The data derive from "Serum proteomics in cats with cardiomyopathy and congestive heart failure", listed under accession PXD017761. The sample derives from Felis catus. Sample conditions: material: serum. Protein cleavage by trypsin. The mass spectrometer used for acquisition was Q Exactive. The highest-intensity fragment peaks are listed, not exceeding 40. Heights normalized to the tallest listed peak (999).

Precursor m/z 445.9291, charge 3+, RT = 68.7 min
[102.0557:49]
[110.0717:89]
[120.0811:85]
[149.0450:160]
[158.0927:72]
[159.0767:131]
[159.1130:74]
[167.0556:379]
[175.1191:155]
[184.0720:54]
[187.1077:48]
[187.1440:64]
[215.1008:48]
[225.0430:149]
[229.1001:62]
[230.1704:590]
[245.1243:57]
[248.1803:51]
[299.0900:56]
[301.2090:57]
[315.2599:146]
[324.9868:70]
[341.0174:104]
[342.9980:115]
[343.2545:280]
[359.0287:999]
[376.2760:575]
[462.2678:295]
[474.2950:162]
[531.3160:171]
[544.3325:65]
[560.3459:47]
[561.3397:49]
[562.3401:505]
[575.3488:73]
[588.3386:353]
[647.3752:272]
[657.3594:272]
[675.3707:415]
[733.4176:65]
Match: (tmt)-IMGGSVDAK(tmt)
Certainty: 0.99
Elemental formula: C52[13C]8H104N12[15N]2O17S | Precursor error: +1.6 ppm | Intensity explained: 52% | Bonds covered: 7 of 8 | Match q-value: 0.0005 | Measured neutral mass: 1334.765 Da | Residues the ladder does not order: D7-A8
Explained peaks: 230.17 intact tag, 376.28 y1, 562.34 y3, 675.37 b5, 588.34 b4, 343.25 b1, 647.38 a5, 657.36 b5-H2O, 531.32 b3, 474.30 b2, 315.26 a1, 544.33 y3-H2O, 560.35 a4